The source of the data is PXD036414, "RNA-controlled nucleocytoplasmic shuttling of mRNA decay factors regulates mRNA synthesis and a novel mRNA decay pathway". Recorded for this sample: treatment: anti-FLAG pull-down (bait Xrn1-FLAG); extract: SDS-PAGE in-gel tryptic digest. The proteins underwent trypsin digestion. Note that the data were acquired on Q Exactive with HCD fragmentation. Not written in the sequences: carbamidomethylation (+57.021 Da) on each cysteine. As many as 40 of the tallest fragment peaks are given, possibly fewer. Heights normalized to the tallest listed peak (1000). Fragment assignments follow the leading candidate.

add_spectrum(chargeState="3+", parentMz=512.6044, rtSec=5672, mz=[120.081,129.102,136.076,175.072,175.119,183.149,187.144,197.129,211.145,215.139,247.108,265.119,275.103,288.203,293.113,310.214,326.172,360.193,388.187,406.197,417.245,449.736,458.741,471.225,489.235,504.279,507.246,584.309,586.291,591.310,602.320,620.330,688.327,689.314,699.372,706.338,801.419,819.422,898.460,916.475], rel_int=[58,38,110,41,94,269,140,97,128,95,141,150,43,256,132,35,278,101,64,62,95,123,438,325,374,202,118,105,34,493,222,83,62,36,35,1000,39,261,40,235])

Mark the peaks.
175.119 [y1]; 288.203 [y2]; 417.245 [y3]; 504.279 [y4]; 591.310 [y5]; 706.338 [y6]; 819.422 [y7]; 916.475 [y8]; 458.741 [y8²⁺]; 293.113 [b2]; 406.197 [b3]; 507.246 [b4]; 620.330 [b5]; 688.327 [y6-H2O]; 689.314 [y6-NH3]; 801.419 [y7-H2O]; 898.460 [y8-H2O]; 449.736 [y8-H2O²⁺]; 275.103 [b2-H2O]; 388.187 [b3-H2O]; 489.235 [b4-H2O]; 602.320 [b5-H2O]; 699.372 [b6-H2O]; 265.119 [a2]; 175.072 [internal SS]; 183.149 [internal IP-CO]; 187.144 [internal IT-CO]; 197.129 [internal IT-H2O]; 211.145 [internal IP]; 215.139 [internal IT]; 326.172 [internal PLD]; 136.076 [imm. Y]

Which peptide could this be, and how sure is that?
1. EYITIPLDSSEIR 0.99

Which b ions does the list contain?
b2, b3, b4 and b5.

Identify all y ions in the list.
y1, y2, y3, y4, y5, y6, y7 and y8.